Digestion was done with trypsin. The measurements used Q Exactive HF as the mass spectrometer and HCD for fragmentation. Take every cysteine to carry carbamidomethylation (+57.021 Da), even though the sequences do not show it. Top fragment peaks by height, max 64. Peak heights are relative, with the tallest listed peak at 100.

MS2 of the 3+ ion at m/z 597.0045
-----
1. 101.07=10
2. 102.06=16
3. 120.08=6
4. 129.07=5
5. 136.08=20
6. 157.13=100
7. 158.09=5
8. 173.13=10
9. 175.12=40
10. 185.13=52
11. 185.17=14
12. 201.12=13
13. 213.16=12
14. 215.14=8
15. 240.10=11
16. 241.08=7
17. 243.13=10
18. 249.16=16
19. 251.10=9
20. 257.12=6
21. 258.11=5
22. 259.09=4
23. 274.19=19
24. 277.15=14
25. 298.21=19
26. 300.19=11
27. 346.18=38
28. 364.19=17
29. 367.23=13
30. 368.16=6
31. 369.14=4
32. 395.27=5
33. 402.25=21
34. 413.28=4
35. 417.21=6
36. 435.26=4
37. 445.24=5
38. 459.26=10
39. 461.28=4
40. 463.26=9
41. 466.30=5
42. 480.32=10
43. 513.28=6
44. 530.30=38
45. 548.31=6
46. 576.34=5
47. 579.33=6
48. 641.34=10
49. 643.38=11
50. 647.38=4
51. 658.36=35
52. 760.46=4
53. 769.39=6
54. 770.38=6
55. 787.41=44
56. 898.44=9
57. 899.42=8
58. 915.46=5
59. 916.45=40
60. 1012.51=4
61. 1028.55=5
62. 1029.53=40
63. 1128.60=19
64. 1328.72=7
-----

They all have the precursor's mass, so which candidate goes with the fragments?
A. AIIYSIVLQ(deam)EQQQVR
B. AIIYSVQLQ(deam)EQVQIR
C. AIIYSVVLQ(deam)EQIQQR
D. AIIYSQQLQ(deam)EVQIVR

Best fit: A

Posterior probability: 99%
Assigned peaks: 175.12 = y1 | 274.19 = y2 | 402.25 = y3 | 530.30 = y4 | 658.36 = y5 | 787.41 = y6 | 916.45 = y7 | 1029.53 = y8 | 1128.60 = y9 | 1328.72 = y11 | 185.13 = b2 | 298.21 = b3 | 461.28 = b4 | 548.31 = b5 | 760.46 = b7 | 158.09 = y1-NH3 | 513.28 = y4-NH3 | 641.34 = y5-NH3 | 769.39 = y6-H2O | 770.38 = y6-NH3 | 898.44 = y7-H2O | 899.42 = y7-NH3 | 1012.51 = y8-NH3 | 643.38 = b6-H2O | 157.13 = a2 | 173.13 = int. SI-CO | 185.17 = int. IV-CO | 201.12 = int. SI | 213.16 = int. IV | 215.14 = int. LQ(deam)-CO | 240.10 = int. EQ-H2O | 241.08 = int. Q(deam)E-H2O | 243.13 = int. LQ(deam) | 249.16 = int. IY-CO | 251.10 = int. YS | 257.12 = int. QQ | 258.11 = int. EQ | 259.09 = int. Q(deam)E | 277.15 = int. IY | 300.19 = int. SIV | 346.18 = int. IYS-H2O | 364.19 = int. IYS | 413.28 = int. SIVL | 463.26 = int. YSIV | 101.07 = Imm-Q | 102.06 = Imm-E | 136.08 = Imm-Y